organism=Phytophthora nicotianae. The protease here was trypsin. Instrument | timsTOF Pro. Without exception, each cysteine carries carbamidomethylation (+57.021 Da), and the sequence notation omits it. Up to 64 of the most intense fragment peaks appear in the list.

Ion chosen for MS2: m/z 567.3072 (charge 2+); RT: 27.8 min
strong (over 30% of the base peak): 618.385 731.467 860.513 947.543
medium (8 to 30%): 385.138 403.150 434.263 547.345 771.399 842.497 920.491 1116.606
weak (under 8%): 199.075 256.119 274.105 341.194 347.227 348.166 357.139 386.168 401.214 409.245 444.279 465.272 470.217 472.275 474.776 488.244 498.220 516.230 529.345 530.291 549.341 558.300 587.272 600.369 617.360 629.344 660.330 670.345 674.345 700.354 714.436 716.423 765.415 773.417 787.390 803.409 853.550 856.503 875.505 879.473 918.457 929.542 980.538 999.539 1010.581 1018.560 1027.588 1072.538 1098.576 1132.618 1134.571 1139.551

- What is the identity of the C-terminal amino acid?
  It is lysine (K).

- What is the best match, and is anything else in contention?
  DASEIALSSLK
Assignment confidence: near certain, 99%

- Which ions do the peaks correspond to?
  347.227 -> y(3), 434.263 -> y(4), 547.345 -> y(5), 618.385 -> y(6), 731.467 -> y(7), 860.513 -> y(8), 947.543 -> y(9), 1018.560 -> y(10), 274.105 -> b(3), 403.150 -> b(4), 516.230 -> b(5), 587.272 -> b(6), 700.354 -> b(7), 787.390 -> b(8), 529.345 -> y(5)-H2O, 600.369 -> y(6)-H2O, 714.436 -> y(7)-NH3, 842.497 -> y(8)-H2O, 929.542 -> y(9)-H2O, 465.272 -> y(9)-H2O²⁺, 385.138 -> b(4)-H2O, 498.220 -> b(5)-H2O, 558.300 -> precursor-H2O²⁺